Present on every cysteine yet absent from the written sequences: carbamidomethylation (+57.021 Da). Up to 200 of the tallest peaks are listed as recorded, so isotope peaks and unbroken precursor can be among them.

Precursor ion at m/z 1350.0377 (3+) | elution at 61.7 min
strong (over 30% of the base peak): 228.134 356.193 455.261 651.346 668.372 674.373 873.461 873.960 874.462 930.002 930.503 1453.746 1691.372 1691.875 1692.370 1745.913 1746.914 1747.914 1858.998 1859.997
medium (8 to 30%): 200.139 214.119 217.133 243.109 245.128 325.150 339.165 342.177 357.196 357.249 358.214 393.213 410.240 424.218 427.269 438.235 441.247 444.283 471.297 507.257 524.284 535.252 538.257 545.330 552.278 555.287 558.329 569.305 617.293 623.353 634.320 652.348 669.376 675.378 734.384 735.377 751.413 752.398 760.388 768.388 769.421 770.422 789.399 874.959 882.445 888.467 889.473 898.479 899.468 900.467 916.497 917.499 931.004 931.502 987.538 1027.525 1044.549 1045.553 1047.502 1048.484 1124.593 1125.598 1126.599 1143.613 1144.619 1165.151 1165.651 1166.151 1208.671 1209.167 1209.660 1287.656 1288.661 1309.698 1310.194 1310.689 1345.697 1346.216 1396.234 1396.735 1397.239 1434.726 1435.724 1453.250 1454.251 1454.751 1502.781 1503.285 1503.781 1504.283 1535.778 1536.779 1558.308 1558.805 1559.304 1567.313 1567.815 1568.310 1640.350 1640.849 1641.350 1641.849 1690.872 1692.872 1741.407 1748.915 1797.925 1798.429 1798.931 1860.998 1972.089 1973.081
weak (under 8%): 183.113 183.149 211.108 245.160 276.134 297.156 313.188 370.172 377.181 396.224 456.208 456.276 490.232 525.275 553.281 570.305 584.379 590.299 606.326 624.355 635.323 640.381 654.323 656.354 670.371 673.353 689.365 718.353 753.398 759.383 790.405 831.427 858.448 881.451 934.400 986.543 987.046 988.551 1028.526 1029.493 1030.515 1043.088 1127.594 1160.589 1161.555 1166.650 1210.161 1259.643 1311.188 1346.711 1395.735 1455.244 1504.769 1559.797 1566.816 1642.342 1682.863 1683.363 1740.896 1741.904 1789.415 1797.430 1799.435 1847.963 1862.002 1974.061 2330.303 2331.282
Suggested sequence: LNQVNVTFQVDTASDSPFLILPLTFYHVVDETSPLK
Estimated probability: 99%
Modifications: none | Calculated mass: 4047.0881 Da | Share of listed intensity explained: 83% | Measured neutral mass: 4047.091 Da
Fragment ions: 357.25 -> y3, 444.28 -> y4, 545.33 -> y5, 674.37 -> y6, 789.40 -> y7, 888.47 -> y8, 987.54 -> y9, 1124.59 -> y10, 1287.66 -> y11, 1434.73 -> y12, 1535.78 -> y13, 768.39 -> y13(2+), 1745.91 -> y15, 873.46 -> y15(2+), 1859.00 -> y16, 930.00 -> y16(2+), 1972.09 -> y17, 986.54 -> y17(2+), 1043.09 -> y18(2+), 1165.15 -> y20(2+), 1208.67 -> y21(2+), 1309.70 -> y23(2+), 1395.74 -> y25(2+), 1453.25 -> y26(2+), 1502.78 -> y27(2+), 1566.82 -> y28(2+), 1640.35 -> y29(2+), 1690.87 -> y30(2+), 1797.43 -> y32(2+), 228.13 -> b2, 356.19 -> b3, 455.26 -> b4, 569.31 -> b5, 668.37 -> b6, 769.42 -> b7, 916.50 -> b8, 1044.55 -> b9, 1143.61 -> b10, 759.38 -> y13-H2O(2+), 1558.31 -> y28-NH3(2+), 211.11 -> b2-NH3, 339.17 -> b3-NH3, 438.24 -> b4-NH3, 552.28 -> b5-NH3, 651.35 -> b6-NH3, 751.41 -> b7-H2O, 752.40 -> b7-NH3, 898.48 -> b8-H2O, 899.47 -> b8-NH3, 1027.53 -> b9-NH3, 200.14 -> a2, 427.27 -> a4, 640.38 -> a6, 214.12 -> int VN, 217.13 -> int PF-CO, 243.11 -> int NQ, 245.13 -> int PF, 276.13 -> int FQ, 313.19 -> int VNV, 342.18 -> int NQV, 358.21 -> int PFL, 377.18 -> int TFQ, 441.25 -> int QVNV, 471.30 -> int PFLI, 490.23 -> int FQVD, 525.28 -> int LTFY, 584.38 -> int PFLIL, 357.20 -> b3 iso1, 553.28 -> b5-NH3 iso1, 570.31 -> b5 iso1, 652.35 -> b6-NH3 iso1, 669.38 -> b6 iso1, 675.38 -> y6 iso1, 753.40 -> b7-NH3 iso1, 770.42 -> b7 iso1, 790.41 -> y7 iso1, 873.96 -> y15(2+) iso1, 874.46 -> y15(2+) iso2, 874.96 -> y15(2+) iso3, 889.47 -> y8 iso1, 900.47 -> b8-NH3 iso1, 917.50 -> b8 iso1, 930.50 -> y16(2+) iso1, 931.00 -> y16(2+) iso2, 931.50 -> y16(2+) iso3, 987.05 -> y17(2+) iso1, 1028.53 -> b9-NH3 iso1, 1045.55 -> b9 iso1, 1125.60 -> y10 iso1, 1126.60 -> y10 iso2, 1127.59 -> y10 iso3, 1144.62 -> b10 iso1, 1165.65 -> y20(2+) iso1, 1166.15 -> y20(2+) iso2, 1166.65 -> y20(2+) iso3, 1209.17 -> y21(2+) iso1, 1209.66 -> y21(2+) iso2, 1210.16 -> y21(2+) iso3, 1288.66 -> y11 iso1, 1310.19 -> y23(2+) iso1, 1310.69 -> y23(2+) iso2, 1311.19 -> y23(2+) iso3, 1396.23 -> y25(2+) iso1, 1396.74 -> y25(2+) iso2, 1397.24 -> y25(2+) iso3, 1435.72 -> y12 iso1, 1453.75 -> y26(2+) iso1, 1454.25 -> y26(2+) iso2, 1454.75 -> y26(2+) iso3, 1503.29 -> y27(2+) iso1, 1503.78 -> y27(2+) iso2, 1504.28 -> y27(2+) iso3, 1536.78 -> y13 iso1, 1558.81 -> y28-NH3(2+) iso1, 1559.30 -> y28-NH3(2+) iso2, 1559.80 -> y28-NH3(2+) iso3, 1567.31 -> y28(2+) iso1, 1567.82 -> y28(2+) iso2, 1568.31 -> y28(2+) iso3, 1640.85 -> y29(2+) iso1, 1641.35 -> y29(2+) iso2, 1641.85 -> y29(2+) iso3, 1691.37 -> y30(2+) iso1, 1691.88 -> y30(2+) iso2, 1692.37 -> y30(2+) iso3, 1746.91 -> y15 iso1, 1747.91 -> y15 iso2, 1748.92 -> y15 iso3, 1797.93 -> y32(2+) iso1, 1798.43 -> y32(2+) iso2, 1798.93 -> y32(2+) iso3, 1860.00 -> y16 iso1, 1861.00 -> y16 iso2, 1862.00 -> y16 iso3, 1973.08 -> y17 iso1

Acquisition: Sample from Homo sapiens. Digestion was done with trypsin. Precursor fragmentation: HCD.